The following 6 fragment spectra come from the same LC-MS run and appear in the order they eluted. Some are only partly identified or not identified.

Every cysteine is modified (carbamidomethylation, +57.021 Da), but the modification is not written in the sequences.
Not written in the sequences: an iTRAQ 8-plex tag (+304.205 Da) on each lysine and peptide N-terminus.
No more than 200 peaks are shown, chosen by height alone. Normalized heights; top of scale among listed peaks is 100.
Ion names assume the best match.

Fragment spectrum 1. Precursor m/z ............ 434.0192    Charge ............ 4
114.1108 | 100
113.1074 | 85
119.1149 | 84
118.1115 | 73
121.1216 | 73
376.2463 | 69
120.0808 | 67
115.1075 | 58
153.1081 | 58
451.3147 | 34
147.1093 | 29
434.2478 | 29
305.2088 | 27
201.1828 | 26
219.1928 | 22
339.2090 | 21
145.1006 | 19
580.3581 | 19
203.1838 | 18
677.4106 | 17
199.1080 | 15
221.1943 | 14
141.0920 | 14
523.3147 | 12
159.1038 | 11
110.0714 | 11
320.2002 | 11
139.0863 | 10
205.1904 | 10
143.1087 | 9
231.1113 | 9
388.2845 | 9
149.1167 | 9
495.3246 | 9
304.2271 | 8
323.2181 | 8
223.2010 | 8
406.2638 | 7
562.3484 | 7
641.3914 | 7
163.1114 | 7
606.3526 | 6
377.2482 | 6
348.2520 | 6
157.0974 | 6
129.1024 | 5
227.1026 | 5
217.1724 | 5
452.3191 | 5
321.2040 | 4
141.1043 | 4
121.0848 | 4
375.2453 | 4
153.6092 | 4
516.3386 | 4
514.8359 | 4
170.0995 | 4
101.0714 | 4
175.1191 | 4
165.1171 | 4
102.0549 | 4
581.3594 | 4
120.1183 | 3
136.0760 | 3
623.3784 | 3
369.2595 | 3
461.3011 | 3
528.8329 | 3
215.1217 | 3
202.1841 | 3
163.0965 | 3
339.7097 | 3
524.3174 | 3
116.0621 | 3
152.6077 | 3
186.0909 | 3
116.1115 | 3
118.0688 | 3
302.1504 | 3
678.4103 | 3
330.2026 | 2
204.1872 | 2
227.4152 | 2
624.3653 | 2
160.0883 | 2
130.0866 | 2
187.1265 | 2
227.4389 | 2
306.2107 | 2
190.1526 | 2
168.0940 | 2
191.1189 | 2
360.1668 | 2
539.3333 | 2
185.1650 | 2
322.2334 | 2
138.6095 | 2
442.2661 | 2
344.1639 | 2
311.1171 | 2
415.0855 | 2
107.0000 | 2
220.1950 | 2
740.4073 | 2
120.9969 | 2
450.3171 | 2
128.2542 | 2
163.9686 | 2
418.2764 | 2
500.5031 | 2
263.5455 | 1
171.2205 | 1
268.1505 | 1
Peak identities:
mz,ion
102.0549,imm(E)
113.1074,tag reporter
114.1108,tag reporter
115.1075,tag reporter
116.1115,tag reporter
118.1115,tag reporter
119.1149,tag reporter
120.1183,tag reporter
121.1216,tag reporter
305.2088,intact tag
306.2107,intact tag isotope
330.2026,y3-H2O++
339.2090,y3++
339.7097,y3++ isotope
348.2520,a1+
376.2463,b1+
377.2482,b1+ isotope
451.3147,y1+
452.3191,y1+ isotope
495.3246,a2+
523.3147,b2+
524.3174,b2+ isotope
528.8329,b4++
562.3484,y2-H2O+
580.3581,y2+
581.3594,y2+ isotope
606.3526,b3-H2O+
624.3653,b3+
677.4106,y3+
678.4103,y3+ isotope
Call: AFTKPEK [90%]
Intensity explained: 55% | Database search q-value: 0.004

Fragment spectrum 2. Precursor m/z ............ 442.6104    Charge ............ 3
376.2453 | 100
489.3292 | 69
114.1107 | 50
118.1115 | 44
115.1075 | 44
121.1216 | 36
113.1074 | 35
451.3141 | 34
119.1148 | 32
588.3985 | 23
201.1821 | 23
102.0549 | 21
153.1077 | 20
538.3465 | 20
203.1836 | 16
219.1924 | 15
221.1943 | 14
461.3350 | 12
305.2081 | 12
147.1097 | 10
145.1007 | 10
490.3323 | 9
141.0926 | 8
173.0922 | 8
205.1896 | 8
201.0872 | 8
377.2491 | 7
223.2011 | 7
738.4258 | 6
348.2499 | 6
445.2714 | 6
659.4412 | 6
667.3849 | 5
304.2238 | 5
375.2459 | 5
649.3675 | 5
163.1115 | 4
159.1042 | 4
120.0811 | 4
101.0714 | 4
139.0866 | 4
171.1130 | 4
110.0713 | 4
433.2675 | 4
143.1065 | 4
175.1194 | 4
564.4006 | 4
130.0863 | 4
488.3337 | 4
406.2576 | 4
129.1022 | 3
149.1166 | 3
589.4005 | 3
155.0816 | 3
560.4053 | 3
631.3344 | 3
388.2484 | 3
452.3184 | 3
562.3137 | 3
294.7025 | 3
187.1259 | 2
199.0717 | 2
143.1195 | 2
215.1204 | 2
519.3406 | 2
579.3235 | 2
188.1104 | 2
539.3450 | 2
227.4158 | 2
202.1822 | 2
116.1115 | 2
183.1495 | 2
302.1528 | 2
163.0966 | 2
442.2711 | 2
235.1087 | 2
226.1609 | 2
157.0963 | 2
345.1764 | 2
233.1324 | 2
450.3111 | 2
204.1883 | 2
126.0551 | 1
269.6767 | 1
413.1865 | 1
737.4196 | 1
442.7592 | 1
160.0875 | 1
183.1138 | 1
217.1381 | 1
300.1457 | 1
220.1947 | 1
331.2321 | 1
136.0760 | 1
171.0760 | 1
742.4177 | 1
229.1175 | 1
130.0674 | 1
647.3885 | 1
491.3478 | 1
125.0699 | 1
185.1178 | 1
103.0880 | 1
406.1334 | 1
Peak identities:
mz,ion
102.0549,imm(E)
113.1074,tag reporter
114.1107,tag reporter
115.1075,tag reporter
116.1115,tag reporter
118.1115,tag reporter
119.1148,tag reporter
121.1216,tag reporter
171.1130,internal VA
173.0922,internal AE-CO
201.0872,internal AE
226.1609,y1++
269.6767,y2++
305.2081,intact tag
348.2499,a1+
376.2453,b1+
377.2491,b1+ isotope
451.3141,y1+
452.3184,y1+ isotope
461.3350,a2+
489.3292,b2+
490.3323,b2+ isotope
538.3465,y2+
539.3450,y2+ isotope
560.4053,a3+
588.3985,b3+
589.4005,b3+ isotope
659.4412,b4+
667.3849,y3+
738.4258,y4+
Call: AIVAESK [85%]
Intensity explained: 68% | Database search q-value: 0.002

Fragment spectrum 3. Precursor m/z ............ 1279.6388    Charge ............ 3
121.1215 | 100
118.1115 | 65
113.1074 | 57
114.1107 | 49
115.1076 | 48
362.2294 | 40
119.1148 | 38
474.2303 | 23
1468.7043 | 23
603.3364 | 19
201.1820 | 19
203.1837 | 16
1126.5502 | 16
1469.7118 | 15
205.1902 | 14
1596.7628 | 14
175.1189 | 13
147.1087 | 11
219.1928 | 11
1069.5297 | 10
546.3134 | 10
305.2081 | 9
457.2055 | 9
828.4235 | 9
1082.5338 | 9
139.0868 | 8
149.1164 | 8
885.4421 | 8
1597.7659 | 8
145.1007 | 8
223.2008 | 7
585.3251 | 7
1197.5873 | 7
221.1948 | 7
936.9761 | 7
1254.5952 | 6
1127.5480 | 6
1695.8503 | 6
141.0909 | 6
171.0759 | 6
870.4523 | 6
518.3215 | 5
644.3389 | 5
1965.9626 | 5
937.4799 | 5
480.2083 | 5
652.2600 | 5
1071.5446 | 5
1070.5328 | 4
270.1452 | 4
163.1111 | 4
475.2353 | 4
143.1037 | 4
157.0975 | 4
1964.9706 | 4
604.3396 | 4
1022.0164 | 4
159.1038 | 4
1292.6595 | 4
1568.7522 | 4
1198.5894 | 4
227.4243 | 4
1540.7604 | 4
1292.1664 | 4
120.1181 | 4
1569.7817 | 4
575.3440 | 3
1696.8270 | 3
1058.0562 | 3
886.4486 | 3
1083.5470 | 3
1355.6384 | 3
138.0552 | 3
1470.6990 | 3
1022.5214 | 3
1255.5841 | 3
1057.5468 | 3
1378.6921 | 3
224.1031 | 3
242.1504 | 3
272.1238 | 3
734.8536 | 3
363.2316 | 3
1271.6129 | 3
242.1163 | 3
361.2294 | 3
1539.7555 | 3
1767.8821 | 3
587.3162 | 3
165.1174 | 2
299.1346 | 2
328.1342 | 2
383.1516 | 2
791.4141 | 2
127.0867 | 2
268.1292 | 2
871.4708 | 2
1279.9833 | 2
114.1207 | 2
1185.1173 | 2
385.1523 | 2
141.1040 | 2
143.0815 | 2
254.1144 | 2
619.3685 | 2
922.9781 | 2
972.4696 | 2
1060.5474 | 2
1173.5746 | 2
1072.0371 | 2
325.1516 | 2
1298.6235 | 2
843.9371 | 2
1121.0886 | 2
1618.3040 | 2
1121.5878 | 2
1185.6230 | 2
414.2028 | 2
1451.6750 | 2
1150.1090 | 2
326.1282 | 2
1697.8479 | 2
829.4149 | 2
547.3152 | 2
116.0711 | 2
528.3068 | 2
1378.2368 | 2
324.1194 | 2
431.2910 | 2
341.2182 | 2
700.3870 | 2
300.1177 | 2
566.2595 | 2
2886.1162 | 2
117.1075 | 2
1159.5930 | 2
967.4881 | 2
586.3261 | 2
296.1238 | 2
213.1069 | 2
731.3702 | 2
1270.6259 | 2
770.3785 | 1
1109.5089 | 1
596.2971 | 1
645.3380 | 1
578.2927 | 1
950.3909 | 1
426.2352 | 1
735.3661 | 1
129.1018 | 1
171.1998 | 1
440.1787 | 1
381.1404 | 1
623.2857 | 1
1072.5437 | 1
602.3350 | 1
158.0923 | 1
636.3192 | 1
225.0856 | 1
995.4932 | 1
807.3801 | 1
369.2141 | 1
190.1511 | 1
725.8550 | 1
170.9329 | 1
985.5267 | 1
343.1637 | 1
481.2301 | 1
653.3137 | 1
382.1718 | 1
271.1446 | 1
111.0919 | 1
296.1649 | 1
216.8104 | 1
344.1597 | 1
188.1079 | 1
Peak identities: nothing assigned
Call: no reliable match

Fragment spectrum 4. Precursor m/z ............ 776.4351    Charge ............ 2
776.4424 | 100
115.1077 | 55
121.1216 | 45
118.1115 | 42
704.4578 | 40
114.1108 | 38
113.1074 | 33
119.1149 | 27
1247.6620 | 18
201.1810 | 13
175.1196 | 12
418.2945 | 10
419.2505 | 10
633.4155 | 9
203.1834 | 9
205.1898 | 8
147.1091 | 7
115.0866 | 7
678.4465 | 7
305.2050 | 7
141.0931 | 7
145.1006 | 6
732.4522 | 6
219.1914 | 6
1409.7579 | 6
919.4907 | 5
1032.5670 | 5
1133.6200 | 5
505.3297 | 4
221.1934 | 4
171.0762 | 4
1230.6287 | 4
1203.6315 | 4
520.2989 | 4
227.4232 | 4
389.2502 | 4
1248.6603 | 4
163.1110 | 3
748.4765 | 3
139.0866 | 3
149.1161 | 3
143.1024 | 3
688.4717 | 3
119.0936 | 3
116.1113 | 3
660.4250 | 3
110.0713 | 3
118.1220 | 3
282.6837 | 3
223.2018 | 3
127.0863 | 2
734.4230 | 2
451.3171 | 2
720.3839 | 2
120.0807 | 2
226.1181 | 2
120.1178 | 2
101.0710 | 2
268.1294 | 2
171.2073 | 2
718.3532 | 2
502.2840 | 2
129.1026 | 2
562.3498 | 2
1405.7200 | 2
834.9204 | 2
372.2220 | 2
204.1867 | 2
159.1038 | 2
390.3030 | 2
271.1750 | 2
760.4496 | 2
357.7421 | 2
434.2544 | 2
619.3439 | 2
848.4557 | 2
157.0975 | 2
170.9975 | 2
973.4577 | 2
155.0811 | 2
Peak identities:
mz,ion
101.0710,imm(Q)
113.1074,tag reporter
114.1108,tag reporter
115.1077,tag reporter
116.1113,tag reporter
118.1115,tag reporter
118.1220,tag reporter
119.1149,tag reporter
120.1178,tag reporter
121.1216,tag reporter
175.1196,y1+
271.1750,y2-NH3+
372.2220,y3-NH3+
389.2502,y3+
419.2505,b1+
502.2840,b2-H2O+
520.2989,b2+
619.3439,y5+
720.3839,y6+
848.4557,y7+
919.4907,y8+
1032.5670,y9+
1133.6200,y10+
1247.6620,b9-NH3+
1248.6603,b9-NH3+ isotope
Call: NTLAQTTETLR [98%]
Intensity explained: 48% | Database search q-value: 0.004

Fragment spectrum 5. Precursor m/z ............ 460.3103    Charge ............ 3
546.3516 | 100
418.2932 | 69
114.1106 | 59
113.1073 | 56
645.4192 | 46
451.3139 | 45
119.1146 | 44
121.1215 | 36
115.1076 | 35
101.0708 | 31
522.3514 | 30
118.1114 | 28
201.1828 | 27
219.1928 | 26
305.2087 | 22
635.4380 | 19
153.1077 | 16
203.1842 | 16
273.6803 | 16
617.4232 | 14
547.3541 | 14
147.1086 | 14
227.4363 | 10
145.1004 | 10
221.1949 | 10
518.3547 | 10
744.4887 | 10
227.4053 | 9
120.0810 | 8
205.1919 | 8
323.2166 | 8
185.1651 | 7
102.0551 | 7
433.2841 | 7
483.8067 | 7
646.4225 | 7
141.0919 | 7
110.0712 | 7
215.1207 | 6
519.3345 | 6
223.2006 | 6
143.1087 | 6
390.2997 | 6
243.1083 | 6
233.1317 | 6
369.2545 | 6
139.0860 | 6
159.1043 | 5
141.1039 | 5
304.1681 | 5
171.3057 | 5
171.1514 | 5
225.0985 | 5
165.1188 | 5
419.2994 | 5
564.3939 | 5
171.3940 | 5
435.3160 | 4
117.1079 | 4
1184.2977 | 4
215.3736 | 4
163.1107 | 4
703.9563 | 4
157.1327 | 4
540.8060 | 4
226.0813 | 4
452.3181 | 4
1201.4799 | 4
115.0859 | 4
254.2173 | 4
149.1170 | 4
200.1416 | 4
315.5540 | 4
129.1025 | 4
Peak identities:
mz,ion
101.0708,imm(Q)
113.1073,tag reporter
114.1106,tag reporter
115.1076,tag reporter
117.1079,tag reporter
118.1114,tag reporter
119.1146,tag reporter
121.1215,tag reporter
305.2087,intact tag
390.2997,a1+
418.2932,b1+
419.2994,b1+ isotope
451.3139,y1+
452.3181,y1+ isotope
518.3547,a2+
522.3514,y2+
546.3516,b2+
547.3541,b2+ isotope
617.4232,a3+
635.4380,y3+
645.4192,b3+
646.4225,b3+ isotope
744.4887,b4+
Call: IQVVLAK [95%]
Intensity explained: 65% | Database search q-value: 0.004

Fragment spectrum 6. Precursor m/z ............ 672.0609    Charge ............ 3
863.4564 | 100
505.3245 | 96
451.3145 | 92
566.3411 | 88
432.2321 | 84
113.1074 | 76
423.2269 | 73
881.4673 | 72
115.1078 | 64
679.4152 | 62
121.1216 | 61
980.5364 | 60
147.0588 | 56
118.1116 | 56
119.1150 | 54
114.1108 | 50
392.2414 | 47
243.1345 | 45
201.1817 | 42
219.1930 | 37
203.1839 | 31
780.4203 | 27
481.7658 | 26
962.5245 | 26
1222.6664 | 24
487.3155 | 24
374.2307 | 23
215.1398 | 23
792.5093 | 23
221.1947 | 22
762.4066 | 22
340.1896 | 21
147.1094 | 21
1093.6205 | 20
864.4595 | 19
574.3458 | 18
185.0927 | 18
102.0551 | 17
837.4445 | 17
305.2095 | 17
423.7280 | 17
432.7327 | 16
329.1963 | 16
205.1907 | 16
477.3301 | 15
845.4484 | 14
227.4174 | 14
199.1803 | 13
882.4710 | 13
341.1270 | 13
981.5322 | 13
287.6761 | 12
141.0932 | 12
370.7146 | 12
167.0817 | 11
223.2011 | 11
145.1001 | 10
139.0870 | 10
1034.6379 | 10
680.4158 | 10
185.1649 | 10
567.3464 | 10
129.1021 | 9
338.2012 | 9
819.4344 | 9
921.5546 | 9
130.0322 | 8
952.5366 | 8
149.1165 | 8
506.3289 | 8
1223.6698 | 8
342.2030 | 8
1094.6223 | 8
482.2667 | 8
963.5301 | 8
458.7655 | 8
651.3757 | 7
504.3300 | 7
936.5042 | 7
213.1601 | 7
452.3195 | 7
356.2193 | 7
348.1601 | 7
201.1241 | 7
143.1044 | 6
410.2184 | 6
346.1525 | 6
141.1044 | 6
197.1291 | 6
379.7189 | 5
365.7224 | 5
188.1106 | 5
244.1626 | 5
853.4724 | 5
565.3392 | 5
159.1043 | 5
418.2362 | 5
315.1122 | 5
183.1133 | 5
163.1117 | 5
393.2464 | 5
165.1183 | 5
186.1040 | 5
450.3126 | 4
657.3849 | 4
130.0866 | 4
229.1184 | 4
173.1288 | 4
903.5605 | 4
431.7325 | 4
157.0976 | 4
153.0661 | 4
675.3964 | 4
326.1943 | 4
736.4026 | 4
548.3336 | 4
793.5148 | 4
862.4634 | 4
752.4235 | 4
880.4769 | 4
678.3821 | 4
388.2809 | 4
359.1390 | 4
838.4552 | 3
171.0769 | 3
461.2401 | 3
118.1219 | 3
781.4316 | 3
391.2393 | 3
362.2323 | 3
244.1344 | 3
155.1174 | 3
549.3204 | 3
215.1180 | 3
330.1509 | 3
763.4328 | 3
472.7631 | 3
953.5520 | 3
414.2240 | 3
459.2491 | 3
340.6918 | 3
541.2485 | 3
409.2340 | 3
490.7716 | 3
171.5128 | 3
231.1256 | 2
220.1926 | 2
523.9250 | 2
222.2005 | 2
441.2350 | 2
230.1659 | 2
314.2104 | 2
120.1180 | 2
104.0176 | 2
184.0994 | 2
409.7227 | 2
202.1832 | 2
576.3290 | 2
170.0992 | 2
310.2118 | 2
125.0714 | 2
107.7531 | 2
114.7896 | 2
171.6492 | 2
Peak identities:
mz,ion
102.0551,imm(E)
113.1074,tag reporter
114.1108,tag reporter
115.1078,tag reporter
118.1116,tag reporter
118.1219,tag reporter
119.1150,tag reporter
120.1180,tag reporter
121.1216,tag reporter
305.2095,intact tag
451.3145,y1+
452.3195,y1+ isotope
657.3849,b4-H2O+
675.3964,b4+
792.5093,y4+
793.5148,y4+ isotope
921.5546,y5+
952.5366,a7+
962.5245,b7-H2O+
963.5301,b7-H2O+ isotope
980.5364,b7+
981.5322,b7+ isotope
1034.6379,y6+
1093.6205,b8+
1094.6223,b8+ isotope
1222.6664,b9+
1223.6698,b9+ isotope
Call: EGIATFGLELDLK [25%]; else EGIATFGLELLDK [10%]
The order of two neighbouring residues is in doubt.

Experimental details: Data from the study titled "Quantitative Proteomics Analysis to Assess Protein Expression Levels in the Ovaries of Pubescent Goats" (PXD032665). Taxonomy: Capra hircus. The peptides come from proteins digested with trypsin. MS used: Q Exactive HF.